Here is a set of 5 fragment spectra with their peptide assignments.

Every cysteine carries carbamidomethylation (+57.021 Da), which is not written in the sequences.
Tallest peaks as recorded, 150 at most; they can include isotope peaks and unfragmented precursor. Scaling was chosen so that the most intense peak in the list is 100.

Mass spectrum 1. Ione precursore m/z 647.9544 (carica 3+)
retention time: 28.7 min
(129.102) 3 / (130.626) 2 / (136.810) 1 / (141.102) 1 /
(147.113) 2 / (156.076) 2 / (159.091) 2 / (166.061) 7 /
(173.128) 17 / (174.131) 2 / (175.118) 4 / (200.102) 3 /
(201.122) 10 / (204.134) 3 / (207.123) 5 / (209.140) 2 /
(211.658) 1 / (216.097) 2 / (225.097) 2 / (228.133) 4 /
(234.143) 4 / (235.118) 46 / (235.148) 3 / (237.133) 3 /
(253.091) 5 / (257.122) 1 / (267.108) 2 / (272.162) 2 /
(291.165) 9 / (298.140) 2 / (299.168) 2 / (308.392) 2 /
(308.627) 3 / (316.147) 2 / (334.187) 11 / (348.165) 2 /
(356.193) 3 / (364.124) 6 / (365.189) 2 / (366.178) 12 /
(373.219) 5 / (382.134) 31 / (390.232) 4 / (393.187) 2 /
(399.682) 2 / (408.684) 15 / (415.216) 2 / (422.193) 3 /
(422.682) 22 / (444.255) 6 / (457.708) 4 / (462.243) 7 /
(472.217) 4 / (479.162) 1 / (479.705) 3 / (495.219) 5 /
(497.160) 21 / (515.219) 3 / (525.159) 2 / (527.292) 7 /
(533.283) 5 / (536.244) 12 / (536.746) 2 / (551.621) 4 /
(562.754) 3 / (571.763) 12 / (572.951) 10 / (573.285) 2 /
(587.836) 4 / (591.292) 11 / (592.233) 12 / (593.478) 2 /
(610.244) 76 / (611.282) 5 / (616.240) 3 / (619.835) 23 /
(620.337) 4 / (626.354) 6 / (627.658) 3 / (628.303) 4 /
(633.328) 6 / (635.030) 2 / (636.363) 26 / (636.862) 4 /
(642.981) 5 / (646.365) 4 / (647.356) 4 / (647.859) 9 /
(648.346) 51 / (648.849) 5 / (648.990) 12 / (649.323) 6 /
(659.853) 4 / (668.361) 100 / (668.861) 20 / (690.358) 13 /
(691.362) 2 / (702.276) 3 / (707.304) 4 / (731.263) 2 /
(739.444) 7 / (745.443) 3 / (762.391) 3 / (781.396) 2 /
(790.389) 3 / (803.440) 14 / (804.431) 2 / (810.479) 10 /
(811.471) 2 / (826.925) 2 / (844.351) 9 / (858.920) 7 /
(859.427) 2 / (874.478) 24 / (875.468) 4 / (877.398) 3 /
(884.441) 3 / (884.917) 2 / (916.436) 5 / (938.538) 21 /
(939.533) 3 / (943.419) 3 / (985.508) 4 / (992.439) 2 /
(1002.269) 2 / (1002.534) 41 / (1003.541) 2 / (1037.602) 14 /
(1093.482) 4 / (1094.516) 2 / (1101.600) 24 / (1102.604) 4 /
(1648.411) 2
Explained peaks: y1 = 147.113 | y2 = 204.134 | y3 = 291.165 | y4 = 390.232 | y6 = 633.328 | y7 = 762.391 | y8 = 877.398 | y9 = 992.439 | y10 = 1093.482 | b2 = 201.122 | b3 = 272.162 | y1-H2O = 129.102 | a2 = 173.128 | W immonium = 159.091 | a2 isotope = 174.131
Likeliest peptide: SLAQQSSM[Oxidation]TDDEGWVSGK (confidence 90%)
Elemental formula: C79H124N22O33S | Neutral mass: 1940.841 Da

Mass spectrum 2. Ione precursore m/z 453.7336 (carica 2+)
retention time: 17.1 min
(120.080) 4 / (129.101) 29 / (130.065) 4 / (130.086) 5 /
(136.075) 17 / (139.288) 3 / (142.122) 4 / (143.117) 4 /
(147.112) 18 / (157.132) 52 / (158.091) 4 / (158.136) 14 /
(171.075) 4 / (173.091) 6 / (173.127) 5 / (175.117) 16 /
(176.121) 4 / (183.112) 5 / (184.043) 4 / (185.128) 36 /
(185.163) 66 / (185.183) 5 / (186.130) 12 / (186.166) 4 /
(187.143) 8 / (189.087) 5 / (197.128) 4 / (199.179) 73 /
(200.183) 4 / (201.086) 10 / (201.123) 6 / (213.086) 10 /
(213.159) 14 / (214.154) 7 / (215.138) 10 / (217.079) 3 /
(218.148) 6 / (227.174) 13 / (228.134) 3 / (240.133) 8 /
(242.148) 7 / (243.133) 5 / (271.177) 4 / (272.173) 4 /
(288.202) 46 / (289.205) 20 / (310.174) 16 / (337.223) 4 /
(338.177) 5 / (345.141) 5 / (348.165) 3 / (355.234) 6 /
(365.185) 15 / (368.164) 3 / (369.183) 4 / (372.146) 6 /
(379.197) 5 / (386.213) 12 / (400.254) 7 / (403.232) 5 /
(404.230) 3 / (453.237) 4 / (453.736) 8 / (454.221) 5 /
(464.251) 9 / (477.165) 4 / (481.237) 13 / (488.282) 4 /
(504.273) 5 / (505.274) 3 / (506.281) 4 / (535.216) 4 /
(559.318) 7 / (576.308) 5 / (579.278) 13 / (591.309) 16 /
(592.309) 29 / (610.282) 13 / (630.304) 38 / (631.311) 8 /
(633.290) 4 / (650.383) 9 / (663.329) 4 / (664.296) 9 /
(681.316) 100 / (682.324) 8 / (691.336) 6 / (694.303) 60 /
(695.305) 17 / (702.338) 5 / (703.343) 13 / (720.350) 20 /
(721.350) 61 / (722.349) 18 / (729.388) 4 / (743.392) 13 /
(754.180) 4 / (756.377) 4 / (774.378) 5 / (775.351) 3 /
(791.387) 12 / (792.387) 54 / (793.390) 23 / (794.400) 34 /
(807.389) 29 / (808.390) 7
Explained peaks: y1 = 147.112 | y2 = 218.148 | y3 = 365.185 | y4 = 464.251 | y5 = 579.278 | y6 = 694.303 | y7 = 807.389 | b2 = 213.159 | y1-H2O = 129.101 | y1-NH3 = 130.086 | y2-NH3 = 201.123 | y4-CH4SO = 400.254 | y6-CH4SO = 630.304 | y7-CH4SO = 743.392 | b3-H2O = 310.174 | a2 = 185.163 | internal DDVM[Oxidation] = 477.165 | a2 isotope = 186.166 | y6-CH4SO isotope = 631.311 | y6 isotope = 695.305 | y7 isotope = 808.390
Likeliest peptide: VLDDVM[Oxidation]AK (confidence 99%)
Elemental formula: C38H67N9O14S | Neutral mass: 905.453 Da

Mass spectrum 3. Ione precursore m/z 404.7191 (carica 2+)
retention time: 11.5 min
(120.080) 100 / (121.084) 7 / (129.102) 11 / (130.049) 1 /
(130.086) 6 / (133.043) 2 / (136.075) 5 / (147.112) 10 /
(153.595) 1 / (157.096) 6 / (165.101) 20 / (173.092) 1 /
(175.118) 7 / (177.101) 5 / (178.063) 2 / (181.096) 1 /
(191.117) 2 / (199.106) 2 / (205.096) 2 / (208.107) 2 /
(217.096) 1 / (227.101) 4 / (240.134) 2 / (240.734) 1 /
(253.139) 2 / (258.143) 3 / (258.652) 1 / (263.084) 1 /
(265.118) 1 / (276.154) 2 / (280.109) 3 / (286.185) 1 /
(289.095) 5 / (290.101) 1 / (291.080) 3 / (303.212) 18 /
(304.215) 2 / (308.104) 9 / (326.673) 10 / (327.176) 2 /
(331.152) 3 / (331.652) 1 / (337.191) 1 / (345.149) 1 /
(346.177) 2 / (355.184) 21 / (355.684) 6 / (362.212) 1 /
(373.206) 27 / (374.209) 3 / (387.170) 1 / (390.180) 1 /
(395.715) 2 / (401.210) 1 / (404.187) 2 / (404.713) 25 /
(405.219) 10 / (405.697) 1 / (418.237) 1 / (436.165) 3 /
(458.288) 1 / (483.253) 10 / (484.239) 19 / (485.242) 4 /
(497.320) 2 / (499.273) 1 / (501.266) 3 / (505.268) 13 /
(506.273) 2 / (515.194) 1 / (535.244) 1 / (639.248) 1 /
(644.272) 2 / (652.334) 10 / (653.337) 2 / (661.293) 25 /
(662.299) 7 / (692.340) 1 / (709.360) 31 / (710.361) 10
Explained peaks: y1 = 175.118 | y2 = 303.212 | y3 = 418.237 | y4 = 505.268 | y4++ = 253.139 | y5 = 652.334 | y5++ = 326.673 | y6 = 709.360 | y6++ = 355.184 | b2 = 157.096 | y2-NH3 = 286.185 | y3-NH3 = 401.210 | y6-NH3 = 692.340 | y6-H2O++ = 346.177 | a2 = 129.102 | precursor-H2O++ = 395.715 | internal GF-CO = 177.101 | internal GF = 205.096 | F immonium = 120.080 | F immonium isotope = 121.084 | y2 isotope = 304.215 | y5++ isotope = 327.176 | y6++ isotope = 355.684 | y4 isotope = 506.273 | y5 isotope = 653.337 | y6 isotope = 710.361
Likeliest peptide: VGFSDKR (confidence 99%)
Elemental formula: C35H57N11O11 | Neutral mass: 807.424 Da

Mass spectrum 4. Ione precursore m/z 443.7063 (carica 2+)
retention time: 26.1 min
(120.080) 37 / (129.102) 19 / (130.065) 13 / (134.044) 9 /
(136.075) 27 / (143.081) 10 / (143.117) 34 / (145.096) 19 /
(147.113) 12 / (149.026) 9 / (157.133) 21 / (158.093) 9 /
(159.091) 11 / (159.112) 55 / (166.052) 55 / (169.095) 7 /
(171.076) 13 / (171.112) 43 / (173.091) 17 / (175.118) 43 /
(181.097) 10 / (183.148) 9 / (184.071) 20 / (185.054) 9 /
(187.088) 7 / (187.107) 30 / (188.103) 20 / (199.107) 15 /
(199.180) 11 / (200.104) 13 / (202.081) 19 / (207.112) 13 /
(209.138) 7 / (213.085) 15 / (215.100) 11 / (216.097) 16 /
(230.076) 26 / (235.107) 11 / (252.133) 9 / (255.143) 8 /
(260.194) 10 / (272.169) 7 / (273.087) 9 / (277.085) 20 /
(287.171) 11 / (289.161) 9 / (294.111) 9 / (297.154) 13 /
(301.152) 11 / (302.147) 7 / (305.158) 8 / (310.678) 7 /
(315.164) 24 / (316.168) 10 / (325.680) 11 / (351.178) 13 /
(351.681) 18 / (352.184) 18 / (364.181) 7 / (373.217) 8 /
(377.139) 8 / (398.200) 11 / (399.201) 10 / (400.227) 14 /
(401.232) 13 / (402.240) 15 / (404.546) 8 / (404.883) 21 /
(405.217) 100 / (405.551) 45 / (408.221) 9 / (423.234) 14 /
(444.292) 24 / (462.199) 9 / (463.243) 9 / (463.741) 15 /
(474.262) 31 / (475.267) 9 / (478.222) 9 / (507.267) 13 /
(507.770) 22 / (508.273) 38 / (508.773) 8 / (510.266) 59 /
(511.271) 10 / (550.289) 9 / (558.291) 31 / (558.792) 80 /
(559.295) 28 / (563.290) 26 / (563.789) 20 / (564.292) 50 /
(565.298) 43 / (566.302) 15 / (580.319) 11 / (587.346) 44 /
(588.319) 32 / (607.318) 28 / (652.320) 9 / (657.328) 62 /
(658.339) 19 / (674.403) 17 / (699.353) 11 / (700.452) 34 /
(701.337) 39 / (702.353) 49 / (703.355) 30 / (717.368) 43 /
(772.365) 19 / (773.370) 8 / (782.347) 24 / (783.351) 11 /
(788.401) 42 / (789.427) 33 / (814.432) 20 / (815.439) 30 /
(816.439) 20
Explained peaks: y1 = 175.118 | y3 = 423.234 | y4 = 510.266 | y5 = 657.328 | y6 = 772.365 | b2 = 230.076 | b3 = 377.139 | y1-NH3 = 158.093 | y2-NH3 = 305.158 | y3-H2O = 405.217 | a2 = 202.081 | F immonium = 120.080 | y4 isotope = 511.271 | y6 isotope = 773.370
Likeliest peptide: NDFSTFR (confidence 90%)
Elemental formula: C39H55N11O13 | Neutral mass: 885.398 Da

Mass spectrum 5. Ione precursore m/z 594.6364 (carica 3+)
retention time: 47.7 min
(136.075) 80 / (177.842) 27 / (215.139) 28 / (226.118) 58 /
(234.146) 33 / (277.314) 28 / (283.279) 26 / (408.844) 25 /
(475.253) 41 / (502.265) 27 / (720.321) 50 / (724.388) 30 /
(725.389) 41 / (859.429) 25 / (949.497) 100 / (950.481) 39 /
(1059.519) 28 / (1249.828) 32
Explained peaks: y2 = 234.146 | y6 = 724.388 | y8 = 949.497 | y8++ = 475.253 | b6 = 720.321 | a2 = 215.139 | internal PQ = 226.118 | internal PQLY = 502.265 | Y immonium = 136.075
Likeliest peptide: EIYANEIPQLYVDSK (confidence 90%)
Elemental formula: C81H124N18O27 | Neutral mass: 1780.887 Da

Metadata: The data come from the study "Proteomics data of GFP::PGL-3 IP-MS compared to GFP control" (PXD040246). Derived from Caenorhabditis elegans. Recorded for this sample: material: embryos; treatment: heat stress (26 °C); extract: GFP-Trap immunoprecipitation. Enzyme used for proteolysis: trypsin. MS instrument: Orbitrap Exploris 480 | fragmentation: HCD.